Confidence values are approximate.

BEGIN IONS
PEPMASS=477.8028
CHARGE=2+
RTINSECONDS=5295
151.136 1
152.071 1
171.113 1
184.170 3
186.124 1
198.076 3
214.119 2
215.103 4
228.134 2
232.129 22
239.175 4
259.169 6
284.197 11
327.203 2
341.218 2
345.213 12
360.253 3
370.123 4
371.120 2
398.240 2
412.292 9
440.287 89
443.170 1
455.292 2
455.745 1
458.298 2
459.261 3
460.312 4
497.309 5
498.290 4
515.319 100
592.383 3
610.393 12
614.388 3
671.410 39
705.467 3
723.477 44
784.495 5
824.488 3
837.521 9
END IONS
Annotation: y2 +NV = 232.129; y3 +I = 345.213; y4 +L = 458.298; y5 +G = 515.319; y6 +V = 614.388; y7 +G = 671.410; y8 +I = 784.495; b2 +GL = 171.113; b3 +I = 284.197; b4 +G = 341.218; b5 +V = 440.287; b6 +G = 497.309; b7 +L = 610.393; b8 +I = 723.477; b9 +N = 837.521; y2-H2O = 214.119; y2-NH3 = 215.103; y3-H2O = 327.203; y5-NH3 = 498.290; b7-H2O = 592.383; b8-H2O = 705.467; a5 = 412.292; int(IN) = 228.134; int(GLIN) = 398.240
Top candidate: GLIGVGLINV
Conf.: 0.99
Next best: none in contention
Modifications: none | Chemical formula: C44H79N11O12 | Calculated monoisotopic mass: 953.5910 Da | Precursor mass error: +0.1 ppm | Explained intensity: 90% | Cleavages seen: 8 of 9 | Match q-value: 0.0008 | From protein: Protein strawberry notch homolog 1 (SBNO1, A3KN83) | Species: Homo sapiens | Precursor neutral mass: 953.591 Da | Stretches of unproven order: G1-L2

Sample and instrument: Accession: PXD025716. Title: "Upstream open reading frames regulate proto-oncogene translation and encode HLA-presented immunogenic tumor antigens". The sample was sourced from Homo sapiens. Sample details: material: CD34-enriched hematopoietic progenitor cells from mobilized blood; clinical group: benign (no hematological malignancy); extract: HLA class I peptides (W6/32 immunoaffinity); method: nano-LC-MS/MS, Orbitrap Fusion Lumos, CID, positive. The peptides went into the measurement without being digested by a protease. Peptide fragmentation: CID.